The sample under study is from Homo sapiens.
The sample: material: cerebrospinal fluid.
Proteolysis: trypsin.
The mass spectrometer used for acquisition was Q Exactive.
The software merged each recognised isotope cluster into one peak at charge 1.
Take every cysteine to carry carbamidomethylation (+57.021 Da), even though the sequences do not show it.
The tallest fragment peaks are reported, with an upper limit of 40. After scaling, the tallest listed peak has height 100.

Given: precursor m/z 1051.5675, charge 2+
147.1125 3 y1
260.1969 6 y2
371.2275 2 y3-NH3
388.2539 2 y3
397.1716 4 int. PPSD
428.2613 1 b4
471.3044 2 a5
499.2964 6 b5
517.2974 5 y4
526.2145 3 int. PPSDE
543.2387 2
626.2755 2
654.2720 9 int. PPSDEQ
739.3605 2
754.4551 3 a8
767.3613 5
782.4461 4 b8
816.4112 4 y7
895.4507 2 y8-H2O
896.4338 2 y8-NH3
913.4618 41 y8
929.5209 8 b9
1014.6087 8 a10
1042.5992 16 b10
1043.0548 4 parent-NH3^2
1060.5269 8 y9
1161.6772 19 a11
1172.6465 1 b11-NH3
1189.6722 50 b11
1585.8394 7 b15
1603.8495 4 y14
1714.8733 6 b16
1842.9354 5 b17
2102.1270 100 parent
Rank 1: RTVAAPSVFIFPPSDEQLK (very high, 99%)
Error: -0.2 ppm
Cleavages seen: 11 of 18
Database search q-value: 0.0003
Precursor neutral mass: 2101.120 Da
Residues the ladder does not order: R1-A4, P6-V8, P13-D15